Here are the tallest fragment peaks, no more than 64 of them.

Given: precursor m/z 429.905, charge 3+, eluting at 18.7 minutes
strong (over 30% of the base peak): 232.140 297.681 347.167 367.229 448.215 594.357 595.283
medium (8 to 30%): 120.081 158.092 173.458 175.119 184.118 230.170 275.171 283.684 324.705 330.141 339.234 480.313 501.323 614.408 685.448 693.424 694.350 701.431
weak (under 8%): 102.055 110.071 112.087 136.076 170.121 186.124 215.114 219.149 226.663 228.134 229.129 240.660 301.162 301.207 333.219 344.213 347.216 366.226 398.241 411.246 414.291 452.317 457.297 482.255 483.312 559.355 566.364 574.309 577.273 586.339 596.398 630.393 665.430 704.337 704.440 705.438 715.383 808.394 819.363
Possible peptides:
1) [+229.1629]-HINVFTN[+0.9840]GR	99%
Molecular formula: C54[13C]4H91N16[15N]O16; Bond coverage: 8 of 8; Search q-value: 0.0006; Protein's organism: Homo sapiens; Precursor neutral mass: 1286.693 Da; Order taken from the database: none
Peak assignments: {"110.071": "Imm-H", "112.087": "Imm-R-NH3", "120.081": "Imm-F", "158.092": "y1-NH3", "175.119": "y1", "184.118": "b1^2", "215.114": "y2-NH3", "228.134": "int(IN)", "230.170": "cleaved tag", "232.140": "y2", "240.660": "b2^2", "297.681": "b3^2", "330.141": "y3-NH3", "339.234": "a1", "347.167": "y3", "347.216": "b4^2", "367.229": "b1", "448.215": "y4", "452.317": "a2", "480.313": "b2", "566.364": "a3", "577.273": "y5-H2O", "594.357": "b3", "595.283": "y5", "665.430": "a4", "693.424": "b4", "694.350": "y6", "808.394": "y7"}

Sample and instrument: The sample under study is from Homo sapiens. The sample: material: sperm from semen; clinical group: normal. Digestion protease: trypsin. Recorded with HCD fragmentation (instrument: Orbitrap Fusion).